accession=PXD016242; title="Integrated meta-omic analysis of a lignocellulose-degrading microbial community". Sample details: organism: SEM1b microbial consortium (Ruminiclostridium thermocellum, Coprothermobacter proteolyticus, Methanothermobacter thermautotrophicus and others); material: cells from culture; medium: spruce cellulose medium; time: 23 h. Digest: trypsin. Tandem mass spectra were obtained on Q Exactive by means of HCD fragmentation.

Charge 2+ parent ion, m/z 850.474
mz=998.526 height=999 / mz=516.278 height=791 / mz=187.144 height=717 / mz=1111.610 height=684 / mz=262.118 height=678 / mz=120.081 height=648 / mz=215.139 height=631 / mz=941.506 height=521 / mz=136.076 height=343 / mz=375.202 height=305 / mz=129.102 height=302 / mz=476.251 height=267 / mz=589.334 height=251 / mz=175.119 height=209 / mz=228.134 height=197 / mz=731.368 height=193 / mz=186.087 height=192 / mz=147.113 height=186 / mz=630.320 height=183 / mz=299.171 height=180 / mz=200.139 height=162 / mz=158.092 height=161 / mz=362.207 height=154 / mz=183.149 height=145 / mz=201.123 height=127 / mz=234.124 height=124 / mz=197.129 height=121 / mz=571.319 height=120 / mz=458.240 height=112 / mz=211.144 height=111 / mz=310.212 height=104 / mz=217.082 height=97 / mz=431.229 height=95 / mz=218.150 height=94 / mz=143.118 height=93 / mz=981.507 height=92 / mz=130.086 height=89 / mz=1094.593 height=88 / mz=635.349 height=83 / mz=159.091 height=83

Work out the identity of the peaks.
998.526 -> y10; 516.278 -> y5; 187.144 -> a2; 1111.610 -> y11; 262.118 -> int FN; 120.081 -> imm(F); 215.139 -> b2; 941.506 -> y9; 375.202 -> int IFN; 129.102 -> y1-H2O; 476.251 -> b4; 589.334 -> b5; 228.134 -> int NI; 731.368 -> y7; 186.087 -> int NA; 147.113 -> y1; 630.320 -> y6; 200.139 -> y2-H2O; 158.092 -> int NA-CO; 362.207 -> b3; 183.149 -> int PL-CO; 201.123 -> y2-NH3; 234.124 -> int FN-CO; 197.129 -> b2-H2O; 571.319 -> b5-H2O; 458.240 -> b4-H2O; 211.144 -> int PL; 218.150 -> y2; 981.507 -> y10-NH3; 130.086 -> y1-NH3; 1094.593 -> y11-NH3

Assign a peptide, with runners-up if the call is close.
TIFNILGPLTNPSNAK
ID confidence: 99%
Next best: n/a

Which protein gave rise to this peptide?
Anthranilate phosphoribosyltransferase (trpD, A3DDS8, Acetivibrio thermocellus), residues 173 to 188.

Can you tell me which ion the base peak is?
At m/z 998.526: y10, corresponding to the last 10 residues (GPLTNPSNAK), charge 1+.